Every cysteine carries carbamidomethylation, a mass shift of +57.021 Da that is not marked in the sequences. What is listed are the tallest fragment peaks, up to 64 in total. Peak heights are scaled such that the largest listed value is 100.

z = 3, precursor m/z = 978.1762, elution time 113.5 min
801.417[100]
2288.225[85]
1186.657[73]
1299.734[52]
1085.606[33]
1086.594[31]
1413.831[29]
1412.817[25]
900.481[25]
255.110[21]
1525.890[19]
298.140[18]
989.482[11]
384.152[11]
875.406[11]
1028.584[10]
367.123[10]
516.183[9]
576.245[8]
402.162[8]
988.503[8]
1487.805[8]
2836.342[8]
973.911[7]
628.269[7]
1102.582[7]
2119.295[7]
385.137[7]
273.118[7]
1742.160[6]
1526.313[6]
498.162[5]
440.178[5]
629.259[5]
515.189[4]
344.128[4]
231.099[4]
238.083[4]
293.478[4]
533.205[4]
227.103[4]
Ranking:
1. NGTEMLPEAMFWLLLTGKVPSTNQVR | fairly high
Formula: C131H210N34O38S2
Calculated monoisotopic mass: 2931.4987 Da
Precursor mass error: +2.8 ppm
Backbone bonds with an ion: 11 of 25
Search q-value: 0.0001
Protein match: Citrate synthase (SMACR_05990, A0A8S8ZT26)
Protein positions: 110-135
Taxon: Sordaria macrospora
Observed mass: 2931.507 Da
Order not shown by the fragments: N1-T3, L6-W12, P20-R26
Identified fragments:
801.417[100] = y7
2288.225[85] = ?
1186.657[73] = y11
1299.734[52] = y12
1085.606[33] = y10
1086.594[31] = y19-H2O(2+)
1413.831[29] = y13 isotope
1412.817[25] = y13
900.481[25] = y8
255.110[21] = b3-H2O
1525.890[19] = y14
298.140[18] = internal-PEA
989.482[11] = ?
384.152[11] = b4-H2O
875.406[11] = ?
1028.584[10] = y9
367.123[10] = ?
516.183[9] = b5-NH3
576.245[8] = internal-PEAMF
402.162[8] = b4
988.503[8] = ?
1487.805[8] = ?
2836.342[8] = ?
973.911[7] = ?
628.269[7] = b6-H2O
1102.582[7] = ?
2119.295[7] = ?
385.137[7] = b4-NH3
273.118[7] = b3
1742.160[6] = ?
1526.313[6] = ?
498.162[5] = ?
440.178[5] = ?
629.259[5] = b6-NH3
515.189[4] = b5-H2O
344.128[4] = ?
231.099[4] = internal-TE
238.083[4] = ?
293.478[4] = ?
533.205[4] = b5
227.103[4] = internal-PE

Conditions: Derived from Sordaria macrospora. Experimental condition: strain: R19027 (wild type); genotype: wild type; genome: PRJNA391581; material: mycelium; time: 7 days; medium: BMM liquid medium; method: trypsin digestion, pH 8. Protease for the digest: trypsin.